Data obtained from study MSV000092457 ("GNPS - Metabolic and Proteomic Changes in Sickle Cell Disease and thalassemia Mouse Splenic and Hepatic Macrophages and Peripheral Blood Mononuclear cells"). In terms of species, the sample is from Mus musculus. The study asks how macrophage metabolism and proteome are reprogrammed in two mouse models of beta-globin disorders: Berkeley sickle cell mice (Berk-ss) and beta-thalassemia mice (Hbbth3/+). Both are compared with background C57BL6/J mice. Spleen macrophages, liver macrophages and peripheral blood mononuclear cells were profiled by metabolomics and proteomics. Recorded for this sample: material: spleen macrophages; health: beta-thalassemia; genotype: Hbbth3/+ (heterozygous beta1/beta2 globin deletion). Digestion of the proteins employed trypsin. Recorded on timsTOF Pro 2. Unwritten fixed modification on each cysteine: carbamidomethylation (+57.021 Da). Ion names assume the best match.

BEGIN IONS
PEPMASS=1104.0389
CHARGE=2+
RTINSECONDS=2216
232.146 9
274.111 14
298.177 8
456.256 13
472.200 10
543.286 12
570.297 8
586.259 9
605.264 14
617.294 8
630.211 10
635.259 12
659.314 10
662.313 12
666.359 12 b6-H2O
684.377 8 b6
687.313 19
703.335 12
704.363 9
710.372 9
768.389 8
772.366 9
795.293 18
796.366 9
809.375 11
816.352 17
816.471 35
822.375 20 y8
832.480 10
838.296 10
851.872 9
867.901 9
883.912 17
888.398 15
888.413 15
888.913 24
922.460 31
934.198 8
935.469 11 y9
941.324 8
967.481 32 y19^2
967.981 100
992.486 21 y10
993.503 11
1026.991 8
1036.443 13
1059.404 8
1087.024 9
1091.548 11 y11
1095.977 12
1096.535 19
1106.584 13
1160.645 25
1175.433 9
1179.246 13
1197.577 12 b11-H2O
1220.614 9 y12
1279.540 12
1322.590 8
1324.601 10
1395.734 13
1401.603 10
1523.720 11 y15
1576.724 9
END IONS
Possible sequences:
#1 SWPISISDTEVGLDTSSGDLK (0.90)
Modified residues: none
Chemical formula: C95H151N23O37
Calculated mass: 2206.0641 Da
Precursor error: -0.4 ppm
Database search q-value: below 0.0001
Taxon: Mus musculus
Measured neutral mass: 2206.063 Da
Order not shown by the fragments: S1-W2, P3-I6, S7-T9, D14-K21